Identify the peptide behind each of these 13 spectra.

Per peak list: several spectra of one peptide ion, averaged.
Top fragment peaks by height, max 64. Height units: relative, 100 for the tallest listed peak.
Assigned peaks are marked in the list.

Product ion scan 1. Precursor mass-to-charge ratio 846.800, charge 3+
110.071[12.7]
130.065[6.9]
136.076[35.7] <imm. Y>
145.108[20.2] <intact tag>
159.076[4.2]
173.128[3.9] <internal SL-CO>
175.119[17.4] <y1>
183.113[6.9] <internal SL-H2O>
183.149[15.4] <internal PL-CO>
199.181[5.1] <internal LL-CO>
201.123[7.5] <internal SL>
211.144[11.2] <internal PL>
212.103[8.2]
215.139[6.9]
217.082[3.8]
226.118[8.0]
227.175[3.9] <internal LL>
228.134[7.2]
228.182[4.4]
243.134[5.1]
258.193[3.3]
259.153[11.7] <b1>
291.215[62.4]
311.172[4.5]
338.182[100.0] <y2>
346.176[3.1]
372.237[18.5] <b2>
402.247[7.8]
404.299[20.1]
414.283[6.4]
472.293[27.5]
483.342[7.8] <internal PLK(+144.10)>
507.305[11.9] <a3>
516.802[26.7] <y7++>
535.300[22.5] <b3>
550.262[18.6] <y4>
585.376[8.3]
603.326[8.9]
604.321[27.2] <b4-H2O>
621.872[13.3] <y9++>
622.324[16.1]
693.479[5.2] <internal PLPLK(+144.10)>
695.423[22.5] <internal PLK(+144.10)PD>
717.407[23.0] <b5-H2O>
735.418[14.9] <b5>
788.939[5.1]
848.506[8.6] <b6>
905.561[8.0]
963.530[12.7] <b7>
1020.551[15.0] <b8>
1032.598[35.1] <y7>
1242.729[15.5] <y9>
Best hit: (+144.10)-NLYSLLDGFEPLPLK(+144.10)PDYR
Certainty: 0.99
Alternatives: none

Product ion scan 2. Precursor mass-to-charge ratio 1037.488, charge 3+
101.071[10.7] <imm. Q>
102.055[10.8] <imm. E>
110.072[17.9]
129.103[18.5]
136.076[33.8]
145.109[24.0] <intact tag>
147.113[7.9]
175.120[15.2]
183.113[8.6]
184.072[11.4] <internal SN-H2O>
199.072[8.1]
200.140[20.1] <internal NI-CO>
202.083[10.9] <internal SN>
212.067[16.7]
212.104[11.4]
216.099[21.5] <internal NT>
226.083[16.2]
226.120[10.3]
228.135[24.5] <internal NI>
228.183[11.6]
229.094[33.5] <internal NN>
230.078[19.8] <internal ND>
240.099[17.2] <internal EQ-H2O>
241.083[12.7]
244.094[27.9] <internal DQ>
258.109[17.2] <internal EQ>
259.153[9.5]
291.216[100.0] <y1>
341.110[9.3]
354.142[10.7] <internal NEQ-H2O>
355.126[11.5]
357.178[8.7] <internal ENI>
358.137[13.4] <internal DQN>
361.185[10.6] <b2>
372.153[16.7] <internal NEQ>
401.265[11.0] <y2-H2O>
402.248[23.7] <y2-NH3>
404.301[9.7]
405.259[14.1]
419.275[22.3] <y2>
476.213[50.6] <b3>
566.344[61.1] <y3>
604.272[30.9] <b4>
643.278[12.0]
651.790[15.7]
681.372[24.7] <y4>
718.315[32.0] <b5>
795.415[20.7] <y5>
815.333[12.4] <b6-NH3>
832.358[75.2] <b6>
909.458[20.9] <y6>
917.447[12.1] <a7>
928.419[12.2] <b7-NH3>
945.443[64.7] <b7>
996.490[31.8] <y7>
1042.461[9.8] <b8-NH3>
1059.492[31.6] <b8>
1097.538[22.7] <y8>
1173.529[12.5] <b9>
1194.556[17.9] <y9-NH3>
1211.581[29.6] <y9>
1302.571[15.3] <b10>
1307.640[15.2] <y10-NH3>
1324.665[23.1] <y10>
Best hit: (+144.10)-SEDQNNINNEQENILNTSNNDFQK(+144.10)
Certainty: 0.99
Alternatives: none

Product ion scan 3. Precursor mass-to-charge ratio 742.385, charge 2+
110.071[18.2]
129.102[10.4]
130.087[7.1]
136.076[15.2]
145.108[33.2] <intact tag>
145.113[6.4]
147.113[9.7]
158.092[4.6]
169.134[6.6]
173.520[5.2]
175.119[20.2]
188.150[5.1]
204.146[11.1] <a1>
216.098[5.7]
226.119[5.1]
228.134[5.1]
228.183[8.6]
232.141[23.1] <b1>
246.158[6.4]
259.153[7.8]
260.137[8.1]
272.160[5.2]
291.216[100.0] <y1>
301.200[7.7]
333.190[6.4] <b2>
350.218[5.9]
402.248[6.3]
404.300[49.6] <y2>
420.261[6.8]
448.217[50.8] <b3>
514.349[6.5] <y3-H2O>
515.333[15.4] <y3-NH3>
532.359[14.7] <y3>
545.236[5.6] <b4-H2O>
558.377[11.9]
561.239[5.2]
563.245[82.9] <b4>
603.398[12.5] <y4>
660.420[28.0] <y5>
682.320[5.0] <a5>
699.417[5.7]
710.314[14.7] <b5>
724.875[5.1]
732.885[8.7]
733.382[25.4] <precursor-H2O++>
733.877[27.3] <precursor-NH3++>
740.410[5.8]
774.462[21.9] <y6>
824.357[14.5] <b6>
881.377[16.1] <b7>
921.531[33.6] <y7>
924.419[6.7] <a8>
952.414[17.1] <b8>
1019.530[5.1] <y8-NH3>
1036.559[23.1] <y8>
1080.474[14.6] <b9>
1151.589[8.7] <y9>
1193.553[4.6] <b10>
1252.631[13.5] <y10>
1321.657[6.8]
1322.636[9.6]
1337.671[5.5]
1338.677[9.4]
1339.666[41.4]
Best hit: (+144.10)-STDDFNGAQLK(+144.10)
Certainty: 0.99
Alternatives: none

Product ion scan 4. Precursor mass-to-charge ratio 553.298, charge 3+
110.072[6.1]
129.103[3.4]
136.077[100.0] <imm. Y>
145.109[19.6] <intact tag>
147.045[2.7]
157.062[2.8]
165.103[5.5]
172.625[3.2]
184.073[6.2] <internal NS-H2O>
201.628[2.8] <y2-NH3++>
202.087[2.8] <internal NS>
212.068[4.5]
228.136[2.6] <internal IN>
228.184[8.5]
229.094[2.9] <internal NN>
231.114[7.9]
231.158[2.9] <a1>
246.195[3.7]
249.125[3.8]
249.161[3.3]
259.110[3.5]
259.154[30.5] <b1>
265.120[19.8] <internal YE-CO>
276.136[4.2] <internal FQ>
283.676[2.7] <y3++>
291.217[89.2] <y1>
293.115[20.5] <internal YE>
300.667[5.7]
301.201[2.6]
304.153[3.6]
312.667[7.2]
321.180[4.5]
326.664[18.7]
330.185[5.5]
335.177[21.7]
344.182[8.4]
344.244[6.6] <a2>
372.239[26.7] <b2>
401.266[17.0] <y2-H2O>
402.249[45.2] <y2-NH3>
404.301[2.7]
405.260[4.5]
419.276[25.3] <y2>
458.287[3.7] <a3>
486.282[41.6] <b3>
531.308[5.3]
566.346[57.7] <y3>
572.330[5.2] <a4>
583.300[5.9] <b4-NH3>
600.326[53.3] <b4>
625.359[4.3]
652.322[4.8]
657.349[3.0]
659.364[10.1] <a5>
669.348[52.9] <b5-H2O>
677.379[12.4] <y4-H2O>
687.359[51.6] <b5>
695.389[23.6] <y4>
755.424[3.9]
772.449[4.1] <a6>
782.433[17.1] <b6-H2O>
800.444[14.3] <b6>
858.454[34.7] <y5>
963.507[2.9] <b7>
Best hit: (+144.10)-NINNSIYEFQK(+144.10)
Certainty: 0.99
Alternatives: none

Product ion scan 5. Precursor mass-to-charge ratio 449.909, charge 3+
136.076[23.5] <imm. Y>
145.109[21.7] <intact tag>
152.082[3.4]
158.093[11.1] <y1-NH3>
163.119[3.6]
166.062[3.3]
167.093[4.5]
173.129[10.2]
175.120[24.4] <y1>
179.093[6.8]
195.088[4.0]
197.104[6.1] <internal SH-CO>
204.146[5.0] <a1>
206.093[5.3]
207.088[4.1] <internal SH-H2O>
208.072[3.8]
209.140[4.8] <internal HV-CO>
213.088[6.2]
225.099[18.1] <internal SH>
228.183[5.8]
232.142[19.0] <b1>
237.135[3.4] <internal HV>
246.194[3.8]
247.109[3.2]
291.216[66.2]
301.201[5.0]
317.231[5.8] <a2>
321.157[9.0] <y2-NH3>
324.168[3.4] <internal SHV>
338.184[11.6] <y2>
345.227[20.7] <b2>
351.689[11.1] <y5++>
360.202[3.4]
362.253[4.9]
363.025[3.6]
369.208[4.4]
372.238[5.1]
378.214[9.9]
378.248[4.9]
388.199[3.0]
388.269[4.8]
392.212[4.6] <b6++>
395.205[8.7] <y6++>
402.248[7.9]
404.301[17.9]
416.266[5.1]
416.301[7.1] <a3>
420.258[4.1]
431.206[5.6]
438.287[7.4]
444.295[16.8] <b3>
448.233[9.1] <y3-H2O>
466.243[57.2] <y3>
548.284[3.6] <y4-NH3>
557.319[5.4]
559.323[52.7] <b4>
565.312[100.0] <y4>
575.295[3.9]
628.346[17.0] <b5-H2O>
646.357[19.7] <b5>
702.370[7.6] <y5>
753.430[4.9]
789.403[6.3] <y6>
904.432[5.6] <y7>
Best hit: (+144.10)-SIVDSHVQYR
Certainty: 0.99
Alternatives: none

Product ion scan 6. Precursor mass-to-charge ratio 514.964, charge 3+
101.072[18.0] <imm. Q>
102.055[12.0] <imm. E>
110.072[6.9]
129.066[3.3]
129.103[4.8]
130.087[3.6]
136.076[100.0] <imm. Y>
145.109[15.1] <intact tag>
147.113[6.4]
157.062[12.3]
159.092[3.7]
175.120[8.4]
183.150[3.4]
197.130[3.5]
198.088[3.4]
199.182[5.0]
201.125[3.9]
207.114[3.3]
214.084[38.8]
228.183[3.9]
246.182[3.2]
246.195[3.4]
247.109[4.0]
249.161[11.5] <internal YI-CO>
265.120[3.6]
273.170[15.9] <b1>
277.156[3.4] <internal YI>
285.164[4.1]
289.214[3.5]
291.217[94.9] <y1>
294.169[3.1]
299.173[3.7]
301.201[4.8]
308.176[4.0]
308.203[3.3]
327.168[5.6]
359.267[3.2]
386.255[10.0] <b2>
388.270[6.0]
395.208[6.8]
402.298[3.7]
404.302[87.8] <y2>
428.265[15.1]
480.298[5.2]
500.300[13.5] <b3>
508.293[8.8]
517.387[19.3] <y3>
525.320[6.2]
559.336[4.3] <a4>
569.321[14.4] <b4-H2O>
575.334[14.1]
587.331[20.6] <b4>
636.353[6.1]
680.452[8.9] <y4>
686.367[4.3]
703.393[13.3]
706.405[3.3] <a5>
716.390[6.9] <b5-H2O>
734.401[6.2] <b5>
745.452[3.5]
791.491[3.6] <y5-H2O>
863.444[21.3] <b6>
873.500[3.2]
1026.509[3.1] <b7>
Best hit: (+144.10)-QINSFEYIIK(+144.10)
Certainty: 0.99
Alternatives: none

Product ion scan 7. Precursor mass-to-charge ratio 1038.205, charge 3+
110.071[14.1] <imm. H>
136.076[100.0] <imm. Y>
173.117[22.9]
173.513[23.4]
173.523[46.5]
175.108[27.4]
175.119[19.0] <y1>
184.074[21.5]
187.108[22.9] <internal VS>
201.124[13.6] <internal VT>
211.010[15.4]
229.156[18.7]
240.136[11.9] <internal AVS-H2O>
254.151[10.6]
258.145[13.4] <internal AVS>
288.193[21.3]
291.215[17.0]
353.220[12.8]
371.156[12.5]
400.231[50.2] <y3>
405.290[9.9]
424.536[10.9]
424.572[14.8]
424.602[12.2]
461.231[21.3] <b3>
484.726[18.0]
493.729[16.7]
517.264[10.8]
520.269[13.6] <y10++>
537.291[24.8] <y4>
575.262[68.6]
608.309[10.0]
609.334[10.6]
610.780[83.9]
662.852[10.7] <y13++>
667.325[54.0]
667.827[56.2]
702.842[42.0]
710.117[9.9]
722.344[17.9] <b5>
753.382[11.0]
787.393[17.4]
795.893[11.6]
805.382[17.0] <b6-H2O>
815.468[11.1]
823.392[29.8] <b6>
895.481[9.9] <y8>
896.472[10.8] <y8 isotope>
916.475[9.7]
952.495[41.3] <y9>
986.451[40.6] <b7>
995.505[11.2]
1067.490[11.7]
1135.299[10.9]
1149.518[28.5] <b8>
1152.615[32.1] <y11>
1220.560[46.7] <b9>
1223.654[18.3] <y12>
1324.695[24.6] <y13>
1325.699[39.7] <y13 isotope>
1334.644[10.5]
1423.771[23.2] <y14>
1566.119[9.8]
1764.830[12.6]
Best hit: (+144.10)-NAMFNTYYALAVSVVTAISGSSLAHPQR
Certainty: 0.99
Alternatives: none

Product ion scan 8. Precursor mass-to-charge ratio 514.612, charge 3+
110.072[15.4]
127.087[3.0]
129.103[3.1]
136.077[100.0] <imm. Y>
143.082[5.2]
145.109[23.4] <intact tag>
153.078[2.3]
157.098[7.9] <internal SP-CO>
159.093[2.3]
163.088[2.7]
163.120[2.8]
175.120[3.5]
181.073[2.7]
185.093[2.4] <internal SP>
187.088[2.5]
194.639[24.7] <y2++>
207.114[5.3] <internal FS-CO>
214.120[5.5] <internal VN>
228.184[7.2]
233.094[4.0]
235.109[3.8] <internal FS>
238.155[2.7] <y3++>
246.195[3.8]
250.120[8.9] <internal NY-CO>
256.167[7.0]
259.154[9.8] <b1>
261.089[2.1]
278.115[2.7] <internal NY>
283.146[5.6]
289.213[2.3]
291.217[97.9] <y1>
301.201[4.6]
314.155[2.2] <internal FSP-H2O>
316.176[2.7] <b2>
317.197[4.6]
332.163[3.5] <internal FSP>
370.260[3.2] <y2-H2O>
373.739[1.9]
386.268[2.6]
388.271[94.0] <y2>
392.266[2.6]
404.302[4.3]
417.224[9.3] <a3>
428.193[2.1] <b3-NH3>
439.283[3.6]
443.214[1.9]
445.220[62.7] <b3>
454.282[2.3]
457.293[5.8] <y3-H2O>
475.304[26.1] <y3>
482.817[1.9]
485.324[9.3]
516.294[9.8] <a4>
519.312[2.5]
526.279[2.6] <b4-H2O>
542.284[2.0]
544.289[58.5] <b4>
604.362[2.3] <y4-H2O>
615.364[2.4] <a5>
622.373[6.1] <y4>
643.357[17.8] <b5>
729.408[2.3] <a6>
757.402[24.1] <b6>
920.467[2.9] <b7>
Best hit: (+144.10)-NGEVVNYFSPK(+144.10)
Certainty: 0.99
Alternatives: none

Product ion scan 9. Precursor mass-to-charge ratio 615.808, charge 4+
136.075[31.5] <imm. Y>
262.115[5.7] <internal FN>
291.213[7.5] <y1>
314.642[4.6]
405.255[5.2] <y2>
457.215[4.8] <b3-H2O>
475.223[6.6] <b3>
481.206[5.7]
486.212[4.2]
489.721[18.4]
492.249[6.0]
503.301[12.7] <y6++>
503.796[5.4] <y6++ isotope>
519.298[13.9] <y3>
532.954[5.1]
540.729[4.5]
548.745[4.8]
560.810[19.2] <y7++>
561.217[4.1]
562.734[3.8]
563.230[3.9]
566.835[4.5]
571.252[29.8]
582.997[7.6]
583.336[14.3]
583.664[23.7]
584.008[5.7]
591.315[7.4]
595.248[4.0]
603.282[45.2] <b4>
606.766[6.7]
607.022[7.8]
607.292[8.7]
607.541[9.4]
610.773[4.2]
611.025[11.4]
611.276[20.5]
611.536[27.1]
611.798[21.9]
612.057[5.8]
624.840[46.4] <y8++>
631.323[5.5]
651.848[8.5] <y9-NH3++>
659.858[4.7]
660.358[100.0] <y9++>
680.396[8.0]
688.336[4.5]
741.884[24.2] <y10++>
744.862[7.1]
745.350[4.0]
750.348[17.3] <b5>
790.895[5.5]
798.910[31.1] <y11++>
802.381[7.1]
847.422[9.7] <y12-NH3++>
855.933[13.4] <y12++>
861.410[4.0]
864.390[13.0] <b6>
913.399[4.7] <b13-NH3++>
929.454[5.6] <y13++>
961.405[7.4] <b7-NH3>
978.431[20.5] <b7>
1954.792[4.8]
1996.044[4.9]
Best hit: (+144.10)-NDTQFNNYAQDK(+144.10)DVNNK(+144.10)
Certainty: 0.99
Alternatives: none

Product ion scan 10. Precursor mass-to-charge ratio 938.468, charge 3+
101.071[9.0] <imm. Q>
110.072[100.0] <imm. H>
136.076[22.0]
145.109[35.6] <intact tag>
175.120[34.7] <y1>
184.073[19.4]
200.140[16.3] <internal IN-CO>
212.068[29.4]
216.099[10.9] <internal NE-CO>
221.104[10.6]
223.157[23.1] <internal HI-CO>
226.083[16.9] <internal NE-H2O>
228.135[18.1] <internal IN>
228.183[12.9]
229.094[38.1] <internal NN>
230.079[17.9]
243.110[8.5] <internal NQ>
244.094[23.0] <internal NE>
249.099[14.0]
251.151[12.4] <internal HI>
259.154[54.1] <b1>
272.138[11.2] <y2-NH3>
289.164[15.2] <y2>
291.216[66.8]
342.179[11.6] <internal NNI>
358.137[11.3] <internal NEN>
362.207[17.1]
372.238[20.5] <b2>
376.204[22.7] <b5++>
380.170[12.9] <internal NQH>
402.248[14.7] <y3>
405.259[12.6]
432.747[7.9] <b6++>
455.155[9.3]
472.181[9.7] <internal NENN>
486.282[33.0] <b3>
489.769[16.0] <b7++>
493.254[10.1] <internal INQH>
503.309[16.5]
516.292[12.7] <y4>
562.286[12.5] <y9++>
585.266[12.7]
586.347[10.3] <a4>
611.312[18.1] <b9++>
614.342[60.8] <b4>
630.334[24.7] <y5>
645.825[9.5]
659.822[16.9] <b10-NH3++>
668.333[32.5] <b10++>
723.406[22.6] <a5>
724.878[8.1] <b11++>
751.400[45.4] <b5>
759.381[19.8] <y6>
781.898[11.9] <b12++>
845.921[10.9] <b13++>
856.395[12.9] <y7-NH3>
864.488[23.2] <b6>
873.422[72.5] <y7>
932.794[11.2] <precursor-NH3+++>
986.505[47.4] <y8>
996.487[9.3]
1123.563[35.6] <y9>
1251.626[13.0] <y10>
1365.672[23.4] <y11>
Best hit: (+144.10)-NINQHINENNINQHINENNINR
Certainty: 0.99
Alternatives: none

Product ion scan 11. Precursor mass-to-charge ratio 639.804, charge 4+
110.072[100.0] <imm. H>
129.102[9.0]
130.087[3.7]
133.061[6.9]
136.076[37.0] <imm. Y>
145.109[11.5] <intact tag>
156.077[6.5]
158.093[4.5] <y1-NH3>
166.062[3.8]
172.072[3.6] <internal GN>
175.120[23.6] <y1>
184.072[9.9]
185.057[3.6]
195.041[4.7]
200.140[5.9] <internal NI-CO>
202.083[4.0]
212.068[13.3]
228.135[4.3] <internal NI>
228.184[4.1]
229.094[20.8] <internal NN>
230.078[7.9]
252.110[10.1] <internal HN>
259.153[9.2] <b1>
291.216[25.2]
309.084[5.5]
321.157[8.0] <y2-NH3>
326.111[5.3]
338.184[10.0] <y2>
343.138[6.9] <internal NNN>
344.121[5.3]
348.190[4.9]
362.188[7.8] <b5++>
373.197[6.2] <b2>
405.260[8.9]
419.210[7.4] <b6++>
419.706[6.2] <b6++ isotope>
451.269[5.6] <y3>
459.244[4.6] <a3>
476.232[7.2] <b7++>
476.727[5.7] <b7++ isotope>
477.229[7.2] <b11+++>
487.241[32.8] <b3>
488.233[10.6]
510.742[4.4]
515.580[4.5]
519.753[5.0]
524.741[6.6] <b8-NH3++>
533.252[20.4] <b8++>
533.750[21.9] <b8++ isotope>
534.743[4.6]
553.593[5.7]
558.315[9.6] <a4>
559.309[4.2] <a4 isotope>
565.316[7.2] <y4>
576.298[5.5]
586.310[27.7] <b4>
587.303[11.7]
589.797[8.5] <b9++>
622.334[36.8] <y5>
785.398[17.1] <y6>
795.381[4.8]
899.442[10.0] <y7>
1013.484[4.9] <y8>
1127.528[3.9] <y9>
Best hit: (+144.10)-NNNVHNNNIHNNNNYGNIYR
Certainty: 0.99
Alternatives: none

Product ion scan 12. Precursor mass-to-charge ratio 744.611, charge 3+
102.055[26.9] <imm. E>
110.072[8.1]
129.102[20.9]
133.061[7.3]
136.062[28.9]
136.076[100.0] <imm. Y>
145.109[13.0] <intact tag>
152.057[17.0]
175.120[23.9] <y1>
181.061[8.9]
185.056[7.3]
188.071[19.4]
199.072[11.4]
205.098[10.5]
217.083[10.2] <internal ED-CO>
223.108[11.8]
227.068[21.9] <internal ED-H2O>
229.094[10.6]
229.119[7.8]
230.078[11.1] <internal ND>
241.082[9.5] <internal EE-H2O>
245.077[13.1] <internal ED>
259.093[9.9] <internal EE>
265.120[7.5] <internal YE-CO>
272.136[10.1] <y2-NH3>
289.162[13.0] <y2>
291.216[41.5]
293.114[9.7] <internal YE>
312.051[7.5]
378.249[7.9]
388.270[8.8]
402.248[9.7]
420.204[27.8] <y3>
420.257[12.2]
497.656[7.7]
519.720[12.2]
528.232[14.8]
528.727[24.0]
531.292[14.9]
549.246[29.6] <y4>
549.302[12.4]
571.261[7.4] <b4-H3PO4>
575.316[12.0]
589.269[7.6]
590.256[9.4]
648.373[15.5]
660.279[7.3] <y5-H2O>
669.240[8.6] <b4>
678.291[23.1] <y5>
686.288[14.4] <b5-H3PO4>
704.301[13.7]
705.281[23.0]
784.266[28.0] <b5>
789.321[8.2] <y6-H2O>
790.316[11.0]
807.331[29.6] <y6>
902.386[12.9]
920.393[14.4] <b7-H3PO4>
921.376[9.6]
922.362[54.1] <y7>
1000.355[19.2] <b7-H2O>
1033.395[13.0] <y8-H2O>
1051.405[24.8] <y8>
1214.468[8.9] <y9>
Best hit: (+144.10)-S(+79.97)QNDDFSYEDEEEMNR
Certainty: 0.90
Alternatives: (+144.10)-SQNDDFS(+79.97)YEDEEEMNR [0.05]
The site of the modification is ambiguous.

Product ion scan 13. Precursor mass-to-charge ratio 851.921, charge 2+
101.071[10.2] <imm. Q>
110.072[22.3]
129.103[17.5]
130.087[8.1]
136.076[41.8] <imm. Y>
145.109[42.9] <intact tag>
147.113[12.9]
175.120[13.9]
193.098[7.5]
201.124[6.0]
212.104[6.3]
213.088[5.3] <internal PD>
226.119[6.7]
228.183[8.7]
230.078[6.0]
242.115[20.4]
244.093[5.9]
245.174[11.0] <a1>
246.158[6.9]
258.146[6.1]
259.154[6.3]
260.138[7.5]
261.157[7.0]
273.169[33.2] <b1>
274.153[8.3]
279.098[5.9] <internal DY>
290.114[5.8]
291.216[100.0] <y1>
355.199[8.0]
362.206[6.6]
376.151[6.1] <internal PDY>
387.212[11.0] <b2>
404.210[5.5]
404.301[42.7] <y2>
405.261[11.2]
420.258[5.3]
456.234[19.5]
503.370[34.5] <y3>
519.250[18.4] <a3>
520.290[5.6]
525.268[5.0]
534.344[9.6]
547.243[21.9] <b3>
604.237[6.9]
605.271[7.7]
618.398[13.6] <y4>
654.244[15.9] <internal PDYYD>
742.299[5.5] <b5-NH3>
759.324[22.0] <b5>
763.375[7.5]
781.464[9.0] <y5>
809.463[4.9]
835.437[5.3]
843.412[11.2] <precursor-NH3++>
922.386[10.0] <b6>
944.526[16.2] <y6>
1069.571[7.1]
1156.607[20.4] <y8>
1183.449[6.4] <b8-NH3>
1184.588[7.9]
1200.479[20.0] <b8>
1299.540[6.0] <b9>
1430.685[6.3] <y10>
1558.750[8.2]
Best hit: (+144.10)-QNC(+57.02)PDYYDVIK(+144.10)
Certainty: 0.99
Alternatives: none

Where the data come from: The sample was taken from Plasmodium falciparum. Tandem mass spectra were obtained by HCD.